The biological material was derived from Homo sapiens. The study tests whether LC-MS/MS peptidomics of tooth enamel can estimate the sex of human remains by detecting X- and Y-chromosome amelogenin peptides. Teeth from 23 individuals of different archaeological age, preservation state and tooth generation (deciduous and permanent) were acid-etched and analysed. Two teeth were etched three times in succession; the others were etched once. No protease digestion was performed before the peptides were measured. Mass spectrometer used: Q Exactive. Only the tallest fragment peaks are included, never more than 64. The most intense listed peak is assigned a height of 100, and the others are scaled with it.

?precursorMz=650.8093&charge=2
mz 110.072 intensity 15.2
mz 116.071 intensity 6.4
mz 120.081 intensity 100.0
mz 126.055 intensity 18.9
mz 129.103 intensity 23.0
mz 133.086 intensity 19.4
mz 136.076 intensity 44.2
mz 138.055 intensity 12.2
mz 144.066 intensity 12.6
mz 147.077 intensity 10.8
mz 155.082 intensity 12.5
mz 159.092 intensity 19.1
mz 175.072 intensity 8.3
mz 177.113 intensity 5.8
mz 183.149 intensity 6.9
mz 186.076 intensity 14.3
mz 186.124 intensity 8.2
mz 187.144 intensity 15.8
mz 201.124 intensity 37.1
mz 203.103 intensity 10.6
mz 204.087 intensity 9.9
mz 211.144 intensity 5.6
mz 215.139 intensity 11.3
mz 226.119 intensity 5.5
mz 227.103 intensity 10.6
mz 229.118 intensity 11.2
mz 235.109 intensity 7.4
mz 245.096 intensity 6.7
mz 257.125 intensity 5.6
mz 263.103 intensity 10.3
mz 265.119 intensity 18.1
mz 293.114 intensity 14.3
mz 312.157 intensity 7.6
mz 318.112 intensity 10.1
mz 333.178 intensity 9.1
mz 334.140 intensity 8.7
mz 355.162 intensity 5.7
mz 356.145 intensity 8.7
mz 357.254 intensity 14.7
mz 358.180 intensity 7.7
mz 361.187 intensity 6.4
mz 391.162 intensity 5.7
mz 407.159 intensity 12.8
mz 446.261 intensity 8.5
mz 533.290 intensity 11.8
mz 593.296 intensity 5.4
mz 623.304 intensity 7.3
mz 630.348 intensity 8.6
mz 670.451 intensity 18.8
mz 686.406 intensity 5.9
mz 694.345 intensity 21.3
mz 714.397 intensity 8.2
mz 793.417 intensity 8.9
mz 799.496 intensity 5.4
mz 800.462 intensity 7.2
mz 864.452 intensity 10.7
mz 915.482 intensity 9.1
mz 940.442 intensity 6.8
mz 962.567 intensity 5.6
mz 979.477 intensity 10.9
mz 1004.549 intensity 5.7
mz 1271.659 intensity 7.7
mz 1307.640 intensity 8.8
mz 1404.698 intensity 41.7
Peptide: SSFDAVTM[Oxidation]LGKE
Confidence in the match: 0.99
Molecular formula: C55H89N13O21S
Calculated monoisotopic mass: 1299.6017 Da
Precursor error: +1.8 ppm
Cleavages seen: 8 of 11
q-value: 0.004
Protein match: Matrix metalloproteinase-20 (MMP20, O60882)
Protein's organism: Homo sapiens
Stretches of unproven order: G10-E12
Interpreted peaks:
immonium F: 120.081
y6: 694.345
y9: 979.477
a2: 147.077
y8: 864.452
y9-CH4SO: 915.482
y3: 333.178
y7: 793.417
FDA internal: 334.140
y6-CH4SO: 630.348
y4: 446.261
b2: 175.072
y5: 593.296